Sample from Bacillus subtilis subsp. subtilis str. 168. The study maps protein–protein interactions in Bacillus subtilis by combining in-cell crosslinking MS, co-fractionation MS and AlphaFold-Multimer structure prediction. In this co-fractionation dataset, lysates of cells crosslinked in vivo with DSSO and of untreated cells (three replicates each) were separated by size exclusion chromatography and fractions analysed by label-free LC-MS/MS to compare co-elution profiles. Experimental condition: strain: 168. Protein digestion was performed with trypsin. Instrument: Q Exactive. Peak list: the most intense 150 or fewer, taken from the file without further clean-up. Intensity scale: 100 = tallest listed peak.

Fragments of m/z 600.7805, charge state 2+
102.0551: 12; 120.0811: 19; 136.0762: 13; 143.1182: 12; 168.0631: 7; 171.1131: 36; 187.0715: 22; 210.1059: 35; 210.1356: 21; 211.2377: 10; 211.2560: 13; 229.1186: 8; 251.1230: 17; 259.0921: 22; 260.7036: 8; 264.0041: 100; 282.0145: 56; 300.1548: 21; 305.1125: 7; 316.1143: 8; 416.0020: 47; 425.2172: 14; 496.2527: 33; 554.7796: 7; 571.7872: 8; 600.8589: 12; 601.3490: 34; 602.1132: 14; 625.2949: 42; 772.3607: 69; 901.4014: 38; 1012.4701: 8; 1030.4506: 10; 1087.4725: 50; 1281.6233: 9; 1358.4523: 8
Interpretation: LGQ(deam)EFEAYSR
Estimated probability: 0.99
Modifications: deamidation on Q3
Matched intensity: 50%
Bonds covered: 7 of 9
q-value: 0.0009
Protein match: Aspartate ammonia-lyase (ansB, P26899)
Organism: Bacillus subtilis
Neutral mass: 1199.546 Da
Stretches of unproven order: Y8-R10
Explained peaks:
* 425.2172 = y3
* 496.2527 = y4
* 625.2949 = y5
* 772.3607 = y6
* 901.4014 = y7
* 1030.4506 = y8
* 1087.4725 = y9
* 171.1131 = b2
* 300.1548 = b3
* 143.1182 = a2
* 187.0715 = internal-GQ(deam)
* 259.0921 = internal-Q(deam)E
* 316.1143 = internal-GQ(deam)E
* 102.0551 = immonium E
* 120.0811 = immonium F
* 136.0762 = immonium Y